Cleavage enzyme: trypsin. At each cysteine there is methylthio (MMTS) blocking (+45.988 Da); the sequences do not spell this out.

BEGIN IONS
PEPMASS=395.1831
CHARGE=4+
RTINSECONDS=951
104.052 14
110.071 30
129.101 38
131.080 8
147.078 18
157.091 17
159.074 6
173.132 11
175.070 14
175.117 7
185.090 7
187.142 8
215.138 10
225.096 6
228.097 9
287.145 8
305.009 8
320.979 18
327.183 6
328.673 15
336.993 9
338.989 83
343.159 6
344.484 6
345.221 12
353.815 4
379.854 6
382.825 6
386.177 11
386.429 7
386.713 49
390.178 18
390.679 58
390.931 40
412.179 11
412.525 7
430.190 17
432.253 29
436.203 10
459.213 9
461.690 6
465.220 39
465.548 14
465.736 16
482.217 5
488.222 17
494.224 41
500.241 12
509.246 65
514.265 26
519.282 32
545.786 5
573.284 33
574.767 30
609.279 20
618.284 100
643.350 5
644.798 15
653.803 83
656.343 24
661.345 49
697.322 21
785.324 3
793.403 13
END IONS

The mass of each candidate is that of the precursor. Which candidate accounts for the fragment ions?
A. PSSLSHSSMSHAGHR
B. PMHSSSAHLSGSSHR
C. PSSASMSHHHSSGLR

Selected: C, PSSASMSHHHSSGLR. Ion matches (b and y): 7 for A, 2 for B and 24 for C.

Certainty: high, 99%
Explained peaks: 104.052: immonium M | 110.071: immonium H | 131.080: int SA-CO | 159.074: int SA | 175.070: int SS | 175.117: y1+ | 185.090: b2+ | 225.096: int SH | 328.673: y6++ | 343.159: b4+ | 345.221: y3+ | 353.815: b10+++ | 382.825: b11+++ | 390.679: parent-H2O++++ | 390.931: parent-NH3++++ | 412.179: b5-H2O+ | 412.525: y11+++ | 430.190: b5+ | 432.253: y4+ | 436.203: y12+++ | 461.690: b9++ | 465.220: y13+++ | 465.736: y8++ | 494.224: y14+++ | 500.241: y9-H2O++ | 509.246: y9++ | 519.282: y5+ | 574.767: y10++ | 609.279: y11-H2O++ | 618.284: y11++ | 644.798: y12-H2O++ | 653.803: y12++ | 656.343: y6+ | 697.322: y13++ | 785.324: b8+ | 793.403: y7+